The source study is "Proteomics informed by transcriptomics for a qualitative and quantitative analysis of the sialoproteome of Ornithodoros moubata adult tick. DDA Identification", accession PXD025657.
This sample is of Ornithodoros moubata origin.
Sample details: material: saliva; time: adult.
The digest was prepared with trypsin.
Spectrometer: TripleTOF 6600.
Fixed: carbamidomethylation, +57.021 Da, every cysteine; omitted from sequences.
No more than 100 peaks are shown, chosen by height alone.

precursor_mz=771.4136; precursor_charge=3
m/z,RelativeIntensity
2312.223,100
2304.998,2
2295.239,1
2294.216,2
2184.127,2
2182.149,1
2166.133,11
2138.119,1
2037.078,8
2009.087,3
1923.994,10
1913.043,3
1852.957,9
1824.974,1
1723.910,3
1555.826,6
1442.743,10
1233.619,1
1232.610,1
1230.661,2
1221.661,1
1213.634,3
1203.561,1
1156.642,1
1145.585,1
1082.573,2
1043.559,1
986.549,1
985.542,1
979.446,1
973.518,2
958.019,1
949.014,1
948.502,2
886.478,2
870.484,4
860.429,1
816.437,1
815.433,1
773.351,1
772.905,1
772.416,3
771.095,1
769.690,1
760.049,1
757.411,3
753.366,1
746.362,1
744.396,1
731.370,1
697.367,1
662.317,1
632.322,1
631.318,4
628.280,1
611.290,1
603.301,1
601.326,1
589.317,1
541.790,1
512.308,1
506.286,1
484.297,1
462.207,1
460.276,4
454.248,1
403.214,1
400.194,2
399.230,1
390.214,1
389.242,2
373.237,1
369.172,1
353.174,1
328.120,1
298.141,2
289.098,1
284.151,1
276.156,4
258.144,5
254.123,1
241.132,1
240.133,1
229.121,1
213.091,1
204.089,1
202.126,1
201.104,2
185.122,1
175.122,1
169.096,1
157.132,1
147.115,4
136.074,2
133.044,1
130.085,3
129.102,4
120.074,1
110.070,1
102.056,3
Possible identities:
1) [Acetyl]-SNRPTVYLTRPDIPAEALEK [near certain]
Molecular formula: C102H166N28O33
Precursor error: +0.8 ppm
Backbone bonds with an ion: 12 of 19
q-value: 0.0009
Taxon: Ornithodoros moubata
Residues whose order the peaks leave open: S1-R3, P4-V6, T9-R10, P11-D12, P14-A15
Ion assignments:
  102.056 a1
  129.102 y1-H2O
  130.085 y1-NH3
  136.074 imm Y
  147.115 y1
  169.096 internal PA
  229.121 internal DI
  258.144 y2-H2O
  276.156 y2
  298.141 internal PAE
  389.242 y3
  400.194 b3
  460.276 y4
  541.790 y10^2+
  589.317 y5
  697.367 b6
  757.411 y7
  860.429 b7
  973.518 b8
  1082.573 y10
  1213.634 b10-NH3
  1230.661 b10
  1442.743 b12
  1555.826 b13
  1723.910 b15
  1824.974 a16
  1852.957 b16
  1913.043 y17
  1923.994 b17
  2009.087 a18
  2037.078 b18
  2138.119 a19
  2166.133 b19
  2312.223 precursor